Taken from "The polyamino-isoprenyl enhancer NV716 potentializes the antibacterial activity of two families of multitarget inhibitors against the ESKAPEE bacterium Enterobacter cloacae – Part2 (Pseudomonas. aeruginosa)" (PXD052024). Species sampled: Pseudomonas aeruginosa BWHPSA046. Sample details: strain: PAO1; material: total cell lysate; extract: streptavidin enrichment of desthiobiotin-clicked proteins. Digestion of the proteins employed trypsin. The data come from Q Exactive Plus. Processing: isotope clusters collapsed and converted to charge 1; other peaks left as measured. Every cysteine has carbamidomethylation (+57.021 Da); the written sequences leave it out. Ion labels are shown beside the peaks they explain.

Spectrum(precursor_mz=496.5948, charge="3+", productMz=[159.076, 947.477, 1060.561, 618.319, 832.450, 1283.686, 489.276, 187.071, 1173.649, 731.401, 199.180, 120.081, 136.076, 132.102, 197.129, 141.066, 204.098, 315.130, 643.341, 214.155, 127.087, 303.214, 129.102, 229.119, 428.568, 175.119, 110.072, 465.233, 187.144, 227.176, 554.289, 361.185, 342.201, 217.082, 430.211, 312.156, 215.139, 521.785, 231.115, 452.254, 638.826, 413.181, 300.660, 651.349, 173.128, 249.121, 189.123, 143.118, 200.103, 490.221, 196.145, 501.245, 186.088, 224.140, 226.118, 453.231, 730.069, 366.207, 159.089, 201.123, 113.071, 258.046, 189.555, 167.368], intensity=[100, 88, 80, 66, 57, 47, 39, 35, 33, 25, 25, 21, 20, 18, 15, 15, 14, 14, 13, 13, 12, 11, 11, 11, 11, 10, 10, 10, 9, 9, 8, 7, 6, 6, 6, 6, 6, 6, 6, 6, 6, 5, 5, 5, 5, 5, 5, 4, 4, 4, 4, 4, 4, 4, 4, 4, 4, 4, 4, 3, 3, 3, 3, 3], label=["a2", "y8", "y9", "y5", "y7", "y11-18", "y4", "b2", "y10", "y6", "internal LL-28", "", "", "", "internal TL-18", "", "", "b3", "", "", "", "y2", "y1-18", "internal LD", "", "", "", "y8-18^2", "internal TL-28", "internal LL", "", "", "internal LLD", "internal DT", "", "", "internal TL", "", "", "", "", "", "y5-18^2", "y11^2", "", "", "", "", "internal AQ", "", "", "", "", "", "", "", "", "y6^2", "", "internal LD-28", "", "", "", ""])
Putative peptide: DAQLLDTLEGERK
Posterior probability: 0.99
Mods: none
Error: -0.1 ppm
Explained intensity: 72%
Cleavages seen: 9 of 12
Organism: Pseudomonas aeruginosa
Measured neutral mass: 1486.763 Da
Residues the ladder does not order: D1-A2, G10-E11, R12-K13